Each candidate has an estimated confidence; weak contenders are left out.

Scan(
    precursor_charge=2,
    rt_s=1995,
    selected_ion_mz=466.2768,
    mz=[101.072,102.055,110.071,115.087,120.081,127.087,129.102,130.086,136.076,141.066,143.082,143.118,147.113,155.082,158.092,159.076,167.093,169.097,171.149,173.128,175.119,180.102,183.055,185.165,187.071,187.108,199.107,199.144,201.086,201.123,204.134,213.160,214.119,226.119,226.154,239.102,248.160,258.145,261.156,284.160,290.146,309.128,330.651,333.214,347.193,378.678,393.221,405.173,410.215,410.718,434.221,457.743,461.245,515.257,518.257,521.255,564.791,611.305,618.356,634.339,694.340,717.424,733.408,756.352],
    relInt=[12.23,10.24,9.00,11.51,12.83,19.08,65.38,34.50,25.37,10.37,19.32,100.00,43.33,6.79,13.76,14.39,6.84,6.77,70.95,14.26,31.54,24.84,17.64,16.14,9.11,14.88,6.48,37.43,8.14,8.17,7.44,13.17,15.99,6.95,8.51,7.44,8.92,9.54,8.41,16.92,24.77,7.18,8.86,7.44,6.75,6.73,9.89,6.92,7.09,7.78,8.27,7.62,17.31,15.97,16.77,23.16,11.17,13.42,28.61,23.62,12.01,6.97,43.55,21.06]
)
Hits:
1. VVVLSSAEK 0.99
Modified residues: none; Chemical formula: C41H74N10O14; Theoretical neutral mass: 930.5386 Da; Precursor mass error: +0.5 ppm; Matched intensity: 33%; Cleavages seen: 6 of 8; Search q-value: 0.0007; Protein match: E2F/DP family winged-helix DNA-binding domain-containing protein (D9Q98_009224, A0A9D4YX61); Residues: 105-113; Observed mass: 930.539 Da; Order not shown by the fragments: A7-E8
Matched peaks: 102.055 is Imm-E, 129.102 is y1-H2O, 130.086 is y1-NH3, 147.113 is y1, 171.149 is a2, 199.144 is b2, 258.145 is y2-H2O, 347.193 is y3, 434.221 is y4, 521.255 is y5, 634.339 is y6, 733.408 is y7

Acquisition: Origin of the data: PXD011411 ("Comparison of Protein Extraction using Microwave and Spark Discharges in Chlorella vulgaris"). Species of origin: Chlorella vulgaris. Sample details: material: whole cells; treatment: spark discharge; extract: pellet; time: directly processed. Digestion was done with trypsin. Instrument and fragmentation method: Q Exactive, HCD.